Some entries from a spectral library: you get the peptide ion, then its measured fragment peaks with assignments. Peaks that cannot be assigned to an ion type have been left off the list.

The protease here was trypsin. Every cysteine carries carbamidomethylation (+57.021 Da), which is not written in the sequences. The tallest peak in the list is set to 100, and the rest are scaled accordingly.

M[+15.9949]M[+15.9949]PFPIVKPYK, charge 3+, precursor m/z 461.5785
pic 407.228 / 100 y_3
pic 844.526 / 78 y_7
pic 129.102 / 76 y_1-H2O
pic 422.767 / 57 y_7++
pic 539.199 / 52 b_4
pic 634.393 / 36 y_5
pic 535.322 / 33 y_4
pic 295.077 / 32 b_2
pic 120.081 / 30 imm F
pic 147.113 / 29 y_1
pic 310.211 / 21 PIV internal
pic 475.199 / 21 b_4-CH4SO
pic 130.086 / 19 y_1-NH3
pic 310.175 / 17 y_2
pic 389.217 / 16 y_3-H2O
pic 136.076 / 15 imm Y
Confidence: firm